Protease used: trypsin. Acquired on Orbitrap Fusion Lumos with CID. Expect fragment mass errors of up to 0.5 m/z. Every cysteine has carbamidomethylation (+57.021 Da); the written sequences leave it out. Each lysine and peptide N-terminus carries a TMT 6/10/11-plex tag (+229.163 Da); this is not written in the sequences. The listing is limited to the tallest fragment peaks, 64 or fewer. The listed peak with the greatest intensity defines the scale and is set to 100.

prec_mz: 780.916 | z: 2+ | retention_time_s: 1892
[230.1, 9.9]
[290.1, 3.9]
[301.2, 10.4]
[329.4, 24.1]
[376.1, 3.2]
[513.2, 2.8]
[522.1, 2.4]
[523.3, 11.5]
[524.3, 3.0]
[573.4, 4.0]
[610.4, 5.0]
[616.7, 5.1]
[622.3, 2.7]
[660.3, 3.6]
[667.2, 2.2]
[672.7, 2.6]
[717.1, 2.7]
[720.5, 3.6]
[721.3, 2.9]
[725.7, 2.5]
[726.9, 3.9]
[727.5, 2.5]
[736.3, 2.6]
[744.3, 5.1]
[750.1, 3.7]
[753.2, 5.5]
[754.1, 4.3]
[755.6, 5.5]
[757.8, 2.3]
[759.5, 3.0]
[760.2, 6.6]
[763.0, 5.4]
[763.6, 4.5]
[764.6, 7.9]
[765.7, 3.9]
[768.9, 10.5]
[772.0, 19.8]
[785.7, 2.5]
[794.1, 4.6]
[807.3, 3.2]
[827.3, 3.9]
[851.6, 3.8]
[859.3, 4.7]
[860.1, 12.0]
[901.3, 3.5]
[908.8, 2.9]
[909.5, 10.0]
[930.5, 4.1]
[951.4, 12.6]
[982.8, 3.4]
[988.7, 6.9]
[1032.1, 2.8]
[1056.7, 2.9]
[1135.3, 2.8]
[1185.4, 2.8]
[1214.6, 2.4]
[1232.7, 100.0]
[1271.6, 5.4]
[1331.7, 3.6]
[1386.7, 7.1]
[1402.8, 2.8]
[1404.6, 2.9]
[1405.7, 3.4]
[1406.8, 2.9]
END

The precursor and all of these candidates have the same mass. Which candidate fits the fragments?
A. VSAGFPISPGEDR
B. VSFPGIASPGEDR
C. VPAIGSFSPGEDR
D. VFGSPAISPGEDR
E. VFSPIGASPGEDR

C, namely VPAIGSFSPGEDR.

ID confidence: 0.99
Explained peaks:
290.1  y2+
301.2  a1+
329.4  b1+
573.4  y5+
610.4  b4+
660.3  y6+
736.3  b6-H2O+
772.0  parent-H2O++
807.3  y7+
951.4  y9+
988.7  b8+
1214.6  y12-H2O+
1232.7  y12+
1271.6  b11+
1386.7  b12+